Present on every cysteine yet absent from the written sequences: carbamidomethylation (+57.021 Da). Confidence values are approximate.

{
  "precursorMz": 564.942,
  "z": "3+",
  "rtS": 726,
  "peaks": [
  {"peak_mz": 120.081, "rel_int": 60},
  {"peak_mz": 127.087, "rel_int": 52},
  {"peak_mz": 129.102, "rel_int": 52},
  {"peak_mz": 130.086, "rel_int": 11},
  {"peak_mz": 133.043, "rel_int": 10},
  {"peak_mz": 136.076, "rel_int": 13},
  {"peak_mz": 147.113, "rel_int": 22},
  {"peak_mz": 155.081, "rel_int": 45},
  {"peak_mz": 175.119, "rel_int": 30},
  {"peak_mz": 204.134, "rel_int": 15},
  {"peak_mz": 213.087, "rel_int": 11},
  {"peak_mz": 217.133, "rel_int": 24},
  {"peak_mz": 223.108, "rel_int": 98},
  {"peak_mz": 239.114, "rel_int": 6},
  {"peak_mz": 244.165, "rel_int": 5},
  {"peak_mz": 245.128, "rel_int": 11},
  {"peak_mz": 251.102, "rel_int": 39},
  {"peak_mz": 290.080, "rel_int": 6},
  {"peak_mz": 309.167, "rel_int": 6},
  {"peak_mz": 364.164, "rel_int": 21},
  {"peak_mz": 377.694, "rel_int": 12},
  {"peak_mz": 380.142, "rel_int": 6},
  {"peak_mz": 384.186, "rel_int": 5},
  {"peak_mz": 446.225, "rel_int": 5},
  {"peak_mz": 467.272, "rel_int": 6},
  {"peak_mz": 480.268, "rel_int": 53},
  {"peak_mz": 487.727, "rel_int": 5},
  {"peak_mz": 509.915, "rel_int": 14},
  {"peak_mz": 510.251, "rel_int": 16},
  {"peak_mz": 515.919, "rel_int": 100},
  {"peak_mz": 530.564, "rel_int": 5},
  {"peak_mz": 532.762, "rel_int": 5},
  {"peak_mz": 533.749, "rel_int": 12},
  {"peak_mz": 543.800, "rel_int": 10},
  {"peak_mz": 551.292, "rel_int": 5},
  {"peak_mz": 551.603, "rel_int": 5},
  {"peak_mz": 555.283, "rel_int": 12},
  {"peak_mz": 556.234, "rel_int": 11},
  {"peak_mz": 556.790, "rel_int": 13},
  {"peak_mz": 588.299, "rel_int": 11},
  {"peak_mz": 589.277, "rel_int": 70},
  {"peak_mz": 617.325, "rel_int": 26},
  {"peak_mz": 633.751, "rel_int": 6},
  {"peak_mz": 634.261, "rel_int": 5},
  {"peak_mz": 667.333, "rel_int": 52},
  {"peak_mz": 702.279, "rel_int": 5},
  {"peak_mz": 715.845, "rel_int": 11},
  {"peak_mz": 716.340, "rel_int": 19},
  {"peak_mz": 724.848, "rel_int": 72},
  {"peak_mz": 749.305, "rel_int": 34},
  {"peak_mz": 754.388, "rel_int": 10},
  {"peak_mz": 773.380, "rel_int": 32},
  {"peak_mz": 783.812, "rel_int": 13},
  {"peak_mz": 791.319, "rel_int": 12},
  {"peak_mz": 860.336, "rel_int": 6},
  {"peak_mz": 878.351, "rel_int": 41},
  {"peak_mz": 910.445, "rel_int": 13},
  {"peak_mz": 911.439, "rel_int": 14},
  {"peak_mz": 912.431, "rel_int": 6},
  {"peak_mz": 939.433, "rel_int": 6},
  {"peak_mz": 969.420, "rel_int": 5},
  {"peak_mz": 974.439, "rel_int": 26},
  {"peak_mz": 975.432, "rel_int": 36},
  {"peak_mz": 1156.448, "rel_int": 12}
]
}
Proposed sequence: FPDGTNGLHHHPAHR [confident, 99%]
Explained intensity: 40%
Cleavages seen: 9 of 14
Species: Homo sapiens
Order taken from the database: G4-T5, N6-L8, P12-H14
Explained peaks: 120.08 [imm(F)]; 175.12 [y_1+]; 217.13 [a_2+]; 245.13 [b_2+]; 309.17 [y_5++]; 377.69 [y_6++]; 446.23 [y_7++]; 480.27 [y_4+]; 515.92 [y_14+++]; 588.30 [y_10++]; 617.33 [y_5+]; 667.33 [y_12++]; 715.85 [y_13-H2O++]; 716.34 [y_13-NH3++]; 724.85 [y_13++]; 754.39 [y_6+]; 773.38 [y_14++]; 911.44 [a_9+]; 939.43 [b_9+]

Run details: Species: Homo sapiens. The protein sample was treated with trypsin for digestion. Fragmentation = HCD.